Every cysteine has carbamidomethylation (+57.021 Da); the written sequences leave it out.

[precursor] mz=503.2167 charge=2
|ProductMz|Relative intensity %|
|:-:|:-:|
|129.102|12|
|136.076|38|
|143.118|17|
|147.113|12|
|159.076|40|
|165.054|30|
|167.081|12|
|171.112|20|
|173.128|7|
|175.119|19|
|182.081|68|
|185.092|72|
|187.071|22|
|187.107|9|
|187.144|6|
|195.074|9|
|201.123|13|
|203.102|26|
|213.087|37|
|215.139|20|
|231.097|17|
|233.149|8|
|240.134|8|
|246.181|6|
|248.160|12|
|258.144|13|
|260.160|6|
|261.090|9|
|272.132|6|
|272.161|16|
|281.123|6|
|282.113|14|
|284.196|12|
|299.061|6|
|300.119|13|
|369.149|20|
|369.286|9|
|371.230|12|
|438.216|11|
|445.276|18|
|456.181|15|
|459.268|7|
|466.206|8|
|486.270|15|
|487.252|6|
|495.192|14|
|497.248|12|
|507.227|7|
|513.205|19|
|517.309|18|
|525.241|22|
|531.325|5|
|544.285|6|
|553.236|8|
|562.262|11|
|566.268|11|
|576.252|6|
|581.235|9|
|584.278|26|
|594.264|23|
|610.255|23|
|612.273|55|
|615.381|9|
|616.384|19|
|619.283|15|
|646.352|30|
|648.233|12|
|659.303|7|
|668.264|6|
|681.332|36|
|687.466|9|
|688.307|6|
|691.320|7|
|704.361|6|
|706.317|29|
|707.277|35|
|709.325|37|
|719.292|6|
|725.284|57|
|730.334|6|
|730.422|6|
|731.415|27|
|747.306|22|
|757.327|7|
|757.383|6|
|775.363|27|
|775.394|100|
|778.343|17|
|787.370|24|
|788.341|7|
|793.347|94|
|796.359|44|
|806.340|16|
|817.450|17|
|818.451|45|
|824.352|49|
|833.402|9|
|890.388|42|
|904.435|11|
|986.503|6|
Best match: DPSSGHSGVY (prob. 0.99)
Modified residues: none
Chemical formula: C42H60N12O17
Precursor mass error: -1.1 ppm
Backbone bonds with an ion: 8 of 9
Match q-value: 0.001
Precursor neutral mass: 1004.419 Da
Marked peaks: 793.347 y8+, 185.092 a2+, 182.081 y1+, 725.284 b8+, 824.352 b9+, 796.359 a9+, 136.076 immonium Y, 213.087 b2+, 707.277 b8-H2O+, 706.317 y7+, 369.149 internal SSGH, 806.340 b9-H2O+, 619.283 y6+, 300.119 b3+, 562.262 y5+, 581.235 b6+, 195.074 b2-H2O+, 553.236 a6+, 466.206 internal PSSGH, 688.307 y7-H2O+, 668.264 b7+

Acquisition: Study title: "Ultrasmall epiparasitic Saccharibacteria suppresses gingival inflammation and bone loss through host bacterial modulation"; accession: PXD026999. This one is from Schaalia odontolytica. The sample: material: cell wall; medium: brain heart infusion (BHI) broth; time: 24 h growth; extract: mutanolysin-released cell wall proteins. Protease used: trypsin. Instrument: Orbitrap Fusion.